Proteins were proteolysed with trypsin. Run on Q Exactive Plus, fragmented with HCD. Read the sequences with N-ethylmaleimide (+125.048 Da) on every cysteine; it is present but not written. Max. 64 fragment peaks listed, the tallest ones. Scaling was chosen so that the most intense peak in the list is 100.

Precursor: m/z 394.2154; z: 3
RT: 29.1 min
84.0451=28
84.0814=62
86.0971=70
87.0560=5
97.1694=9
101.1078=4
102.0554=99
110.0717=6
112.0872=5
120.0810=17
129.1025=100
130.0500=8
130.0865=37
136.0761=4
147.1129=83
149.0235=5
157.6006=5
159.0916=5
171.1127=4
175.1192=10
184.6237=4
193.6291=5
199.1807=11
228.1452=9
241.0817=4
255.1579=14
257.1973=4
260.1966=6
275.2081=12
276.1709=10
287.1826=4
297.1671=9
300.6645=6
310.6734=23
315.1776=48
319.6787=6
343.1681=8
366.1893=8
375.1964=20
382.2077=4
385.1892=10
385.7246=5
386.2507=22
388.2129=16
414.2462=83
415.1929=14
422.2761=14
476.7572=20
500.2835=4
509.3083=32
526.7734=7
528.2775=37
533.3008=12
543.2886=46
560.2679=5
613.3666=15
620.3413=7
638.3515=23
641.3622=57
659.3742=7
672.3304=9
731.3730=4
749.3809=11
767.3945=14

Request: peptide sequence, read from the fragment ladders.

The 3+ precursor at m/z 394.2154 corresponds to a neutral mass of 1179.624 Da.

y ions, from the C-terminus, starting at water plus a proton (19.018):
y1 147.1129: +128.0951 = K
y2 275.2081: +128.0952 = K
y3 422.2761: +147.0680 = F
y4 509.3083: +87.0322 = S
y5 638.3515: +129.0432 = E
y6 767.3945: +129.0430 = E
Remaining mass between the last y ion and MH+: 413.24 = unidentified residues

The b series goes from the N-terminus, and its starting value is a proton (1.007):
b2 228.1452: +227.1379 = a gap that fits A + R, or L/I + N, or Q + V (order open)
b3 315.1776: +87.0324 = S
b4 414.2462: +99.0686 = V
b5 543.2886: +129.0424 = E
b6 672.3304: +129.0418 = E

Putting the steps together: [gap 227.1379]SVEESFKK. This is not a full sequence.

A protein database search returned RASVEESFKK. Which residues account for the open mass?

RA accounts for the 227.1379 gap (calc. 227.138).
The peptide's calculated mass is 1179.625 Da.

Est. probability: 0.99
Ions assigned:
ion	m/z
y1	147.1129
y2	275.2081
y3	422.2761
y4	509.3083
y4 2+	255.1579
y5	638.3515
y5 2+	319.6787
y6	767.3945
b2	228.1452
b3	315.1776
b4	414.2462
b5	543.2886
b6	672.3304
y1-H2O	129.1025
y1-NH3	130.0865
y2-H2O	257.1973
y5-H2O	620.3413
y5-H2O 2+	310.6734
y6-H2O	749.3809
y6-H2O 2+	375.1964
b3-H2O	297.1671
a3	287.1826
a4	386.2507
precursor-H2O 3+	388.2129
internal-FK	276.1709
imm E-H2O	84.0451
imm K-NH3	84.0814
imm K	101.1078
imm E	102.0554
imm R-NH3	112.0872
imm F	120.0810